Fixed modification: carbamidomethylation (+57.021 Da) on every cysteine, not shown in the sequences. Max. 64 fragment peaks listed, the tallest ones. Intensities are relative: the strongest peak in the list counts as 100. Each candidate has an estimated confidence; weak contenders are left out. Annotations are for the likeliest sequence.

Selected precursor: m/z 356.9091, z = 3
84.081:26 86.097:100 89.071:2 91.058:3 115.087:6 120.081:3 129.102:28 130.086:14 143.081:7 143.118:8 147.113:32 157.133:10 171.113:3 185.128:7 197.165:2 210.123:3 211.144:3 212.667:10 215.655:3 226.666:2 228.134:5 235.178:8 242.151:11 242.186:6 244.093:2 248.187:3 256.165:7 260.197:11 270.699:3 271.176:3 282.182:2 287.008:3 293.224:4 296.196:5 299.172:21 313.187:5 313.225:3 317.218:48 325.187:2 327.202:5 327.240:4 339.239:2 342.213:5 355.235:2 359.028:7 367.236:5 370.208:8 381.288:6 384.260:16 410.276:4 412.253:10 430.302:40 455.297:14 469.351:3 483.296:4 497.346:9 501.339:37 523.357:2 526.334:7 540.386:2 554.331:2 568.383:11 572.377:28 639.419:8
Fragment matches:
mz,ion
147.113,y1
260.197,y2
317.218,y3
430.302,y4
215.655,y4 2+
501.339,y5
572.377,y6
242.186,b2
313.225,b3
384.260,b4
497.346,b5
568.383,b6
639.419,b7
129.102,y1-H2O
130.086,y1-NH3
296.196,b3-NH3
367.236,b4-NH3
469.351,a5
540.386,a6
115.087,internal AA-CO
143.081,internal AA
143.118,internal LG-CO
157.133,internal AI-CO
171.113,internal LG
185.128,internal AI
242.151,internal ALG
256.165,internal AAI
271.176,internal KAA
313.187,internal AALG
327.202,internal AAIA
355.235,internal ALGL
84.081,imm. K-NH3
86.097,imm. L/I
Top candidate: IKAAIAALGLK [99%]
PTMs: none
Monoisotopic mass: 1067.7067 Da
Mass error: -1.1 ppm
Cleavages seen: 9 of 10
Taxon: Sordaria macrospora

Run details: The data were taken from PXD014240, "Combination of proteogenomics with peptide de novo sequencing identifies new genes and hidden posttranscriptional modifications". Origin (species): Sordaria macrospora. Sample conditions: strain: R19027 (wild type); genotype: wild type; genome: PRJNA391581; material: mycelium; time: 7 days; medium: BMM liquid medium; method: trypsin digestion, pH 8. Enzyme used for proteolysis: trypsin.